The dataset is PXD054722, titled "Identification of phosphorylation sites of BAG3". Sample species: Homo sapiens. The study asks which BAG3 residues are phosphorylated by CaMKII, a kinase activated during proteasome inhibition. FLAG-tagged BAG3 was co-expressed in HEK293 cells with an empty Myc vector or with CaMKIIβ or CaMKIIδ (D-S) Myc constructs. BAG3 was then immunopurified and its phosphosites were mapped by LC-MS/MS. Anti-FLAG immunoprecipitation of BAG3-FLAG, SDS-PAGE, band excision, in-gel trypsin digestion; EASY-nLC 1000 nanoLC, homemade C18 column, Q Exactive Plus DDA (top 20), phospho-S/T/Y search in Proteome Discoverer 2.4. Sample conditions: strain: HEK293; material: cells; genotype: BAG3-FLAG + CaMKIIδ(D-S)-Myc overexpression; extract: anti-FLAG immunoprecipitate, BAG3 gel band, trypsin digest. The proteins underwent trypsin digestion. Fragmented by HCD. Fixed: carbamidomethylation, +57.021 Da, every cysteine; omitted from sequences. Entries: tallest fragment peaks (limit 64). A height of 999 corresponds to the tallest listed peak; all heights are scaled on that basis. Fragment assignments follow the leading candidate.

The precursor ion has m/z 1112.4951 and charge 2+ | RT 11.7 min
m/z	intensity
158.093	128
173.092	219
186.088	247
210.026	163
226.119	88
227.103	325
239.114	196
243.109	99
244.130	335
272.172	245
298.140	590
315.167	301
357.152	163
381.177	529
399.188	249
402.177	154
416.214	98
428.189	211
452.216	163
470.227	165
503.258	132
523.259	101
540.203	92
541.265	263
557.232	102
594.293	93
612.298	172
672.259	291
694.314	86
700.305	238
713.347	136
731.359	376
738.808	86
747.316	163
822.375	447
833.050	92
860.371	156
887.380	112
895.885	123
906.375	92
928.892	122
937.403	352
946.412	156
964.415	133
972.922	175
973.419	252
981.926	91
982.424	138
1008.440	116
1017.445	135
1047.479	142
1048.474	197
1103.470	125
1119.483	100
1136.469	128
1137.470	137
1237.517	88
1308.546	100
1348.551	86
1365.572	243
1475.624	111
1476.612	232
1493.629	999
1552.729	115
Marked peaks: 731.359 = y8, 1552.729 = y15, 186.088 = b2, 243.109 = b3, 357.152 = b4, 428.189 = b5, 557.232 = b6, 672.259 = b7, 906.375 = b9, 1136.469 = b11, 1237.517 = b12, 1365.572 = b13, 1493.629 = b14, 747.316 = b14^2+, 860.371 = b16^2+, 895.885 = b17^2+, 946.412 = b18^2+, 981.926 = b19^2+, 1017.445 = b20^2+, 173.092 = y2-H2O, 244.130 = y3-H2O, 315.167 = y4-H2O, 416.214 = y5-H2O, 713.347 = y8-H2O, 540.203 = b6-NH3, 1348.551 = b13-NH3, 1475.624 = b14-H2O, 1476.612 = b14-NH3, 738.808 = b14-NH3^2+, 887.380 = b17-NH3^2+, 937.403 = b18-H2O^2+, 972.922 = b19-H2O^2+, 973.419 = b19-NH3^2+, 1008.440 = b20-H2O^2+, 158.093 = a2, 226.119 = internal QP, 227.103 = internal PE, 239.114 = internal HT, 298.140 = internal PEA, 399.188 = internal PEAT, 470.227 = internal PEATA, 541.265 = internal PEATAA, 694.314 = internal PHTETQ, 982.424 = b19^2+ isotope, 1137.470 = b11 isotope
Candidates, best first:
1) NAGNAEDPHTETQQPEATAAAT (very high)
Elemental formula: C89H138N28O39 | Calculated monoisotopic mass: 2222.9676 Da | Mass error: +3.6 ppm | Cleavages seen: 16 of 21 | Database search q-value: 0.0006 | Taxon: Homo sapiens | Neutral mass: 2222.976 Da | Termini: one end was not made by the enzyme